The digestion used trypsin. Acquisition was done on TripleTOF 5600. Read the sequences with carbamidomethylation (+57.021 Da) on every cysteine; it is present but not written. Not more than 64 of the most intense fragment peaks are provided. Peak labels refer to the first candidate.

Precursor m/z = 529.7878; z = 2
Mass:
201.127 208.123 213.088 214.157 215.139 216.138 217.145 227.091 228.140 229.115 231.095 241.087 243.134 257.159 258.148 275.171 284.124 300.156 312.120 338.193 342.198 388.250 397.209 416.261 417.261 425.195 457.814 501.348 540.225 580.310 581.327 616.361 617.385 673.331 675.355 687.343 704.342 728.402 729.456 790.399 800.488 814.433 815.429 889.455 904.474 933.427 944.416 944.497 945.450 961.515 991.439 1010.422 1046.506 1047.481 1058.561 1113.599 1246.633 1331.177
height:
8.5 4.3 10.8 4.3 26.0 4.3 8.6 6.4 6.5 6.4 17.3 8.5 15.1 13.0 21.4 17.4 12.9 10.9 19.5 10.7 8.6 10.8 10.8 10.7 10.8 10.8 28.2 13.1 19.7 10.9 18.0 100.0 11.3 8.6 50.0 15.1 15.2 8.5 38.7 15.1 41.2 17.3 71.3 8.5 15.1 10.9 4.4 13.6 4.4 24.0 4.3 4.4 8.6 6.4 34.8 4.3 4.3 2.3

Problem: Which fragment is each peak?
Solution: 275.17 y2 +QK, 388.25 y3 +I, 501.35 y4 +L, 616.36 y5 +D, 729.46 y6 +L, 800.49 y7 +A, 257.16 y2-18, 258.15 y2-17, 312.12 b3-18, 425.20 b4-18, 540.23 b5-18, 231.10 a2, 300.16 ALD internal

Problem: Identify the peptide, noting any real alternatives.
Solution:
  EEALDLIQK | 0.99

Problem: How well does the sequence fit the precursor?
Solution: The deviation from the calculated m/z of 529.7900 is -4.2 ppm.

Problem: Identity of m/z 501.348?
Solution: It is y4 at m/z 501.348: the last 4 residues (LIQK), charge 1+.

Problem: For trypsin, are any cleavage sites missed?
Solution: No.

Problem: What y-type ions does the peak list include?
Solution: y2, y3, y4, y5, y6 and y7.